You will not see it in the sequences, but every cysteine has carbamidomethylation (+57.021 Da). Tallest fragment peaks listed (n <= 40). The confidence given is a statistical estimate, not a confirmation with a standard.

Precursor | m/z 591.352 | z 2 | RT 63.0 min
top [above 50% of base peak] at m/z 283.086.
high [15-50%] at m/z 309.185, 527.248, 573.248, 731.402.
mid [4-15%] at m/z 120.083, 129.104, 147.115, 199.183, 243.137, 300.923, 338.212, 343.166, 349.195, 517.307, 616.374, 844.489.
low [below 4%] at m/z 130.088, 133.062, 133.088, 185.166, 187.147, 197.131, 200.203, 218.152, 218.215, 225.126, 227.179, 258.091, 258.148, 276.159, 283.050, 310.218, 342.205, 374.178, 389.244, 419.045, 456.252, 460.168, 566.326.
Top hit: [Gln->pyro-Glu]-QLLLDVQLEK (confidence 99%)
Modifications: cyclisation to pyroglutamate on the N-terminus
Bond coverage: 8 of 9
Organism: Carnobacterium maltaromaticum
Observed mass: 1180.689 Da
Stretches of unproven order: Q1-L2
Peak labels: y1-18 = 129.10; y1-17 = 130.09; y1 = 147.12; a2 = 197.13; b2 = 225.13; y2-18 = 258.15; y2 = 276.16; a3 = 310.22; b3 = 338.21; internal LLD = 342.21; internal DVQ = 343.17; y3 = 389.24; internal LDVQ = 456.25; y4 = 517.31; b5 = 566.33; y5 = 616.37; y6 = 731.40; y7 = 844.49

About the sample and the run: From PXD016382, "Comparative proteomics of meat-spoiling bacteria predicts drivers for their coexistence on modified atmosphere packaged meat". Sample conditions: material: bacterial cells; medium: meat simulation medium; time: exponential growth phase. Proteolysis was carried out with trypsin. Acquired on Q Exactive HF-X with HCD.